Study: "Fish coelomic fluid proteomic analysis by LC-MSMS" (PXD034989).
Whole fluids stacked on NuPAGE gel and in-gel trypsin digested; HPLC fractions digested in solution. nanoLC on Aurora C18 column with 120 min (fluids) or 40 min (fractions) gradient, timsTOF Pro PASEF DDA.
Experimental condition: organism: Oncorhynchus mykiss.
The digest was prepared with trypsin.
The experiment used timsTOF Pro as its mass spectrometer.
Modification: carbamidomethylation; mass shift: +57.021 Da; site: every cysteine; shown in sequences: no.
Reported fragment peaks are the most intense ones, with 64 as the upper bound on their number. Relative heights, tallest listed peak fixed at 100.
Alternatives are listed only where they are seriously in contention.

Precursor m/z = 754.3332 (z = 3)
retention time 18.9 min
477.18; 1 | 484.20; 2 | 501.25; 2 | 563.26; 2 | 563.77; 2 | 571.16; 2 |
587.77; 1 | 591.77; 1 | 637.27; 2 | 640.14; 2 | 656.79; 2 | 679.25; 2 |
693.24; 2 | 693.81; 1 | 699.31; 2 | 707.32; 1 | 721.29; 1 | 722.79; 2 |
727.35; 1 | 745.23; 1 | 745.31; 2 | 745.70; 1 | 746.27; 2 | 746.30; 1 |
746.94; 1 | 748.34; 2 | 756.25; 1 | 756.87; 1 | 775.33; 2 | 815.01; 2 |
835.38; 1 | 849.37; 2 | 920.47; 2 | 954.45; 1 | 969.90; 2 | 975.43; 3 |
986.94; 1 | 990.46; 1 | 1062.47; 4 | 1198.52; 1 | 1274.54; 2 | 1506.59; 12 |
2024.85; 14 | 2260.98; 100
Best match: HVSCVEYIHGEDSEVSEER
Confidence in the match: almost certain
Mods: only the fixed ones
Formula: C93H141N27O37S
Error: +3.3 ppm
Bonds covered: 10 of 18
Observed mass: 2259.978 Da
Order taken from the database: S3-C4, V5-E6, E11-D12, E14-R19
Fragment annotation: b4 = 484.20 | b9^2 = 563.26 | b10^2 = 591.77 | y11^2 = 637.27 | y12^2 = 693.81 | y6 = 748.34 | y13^2 = 775.33 | y7 = 835.38 | y18^2 = 1062.47 | y17 = 2024.85 | parent = 2260.98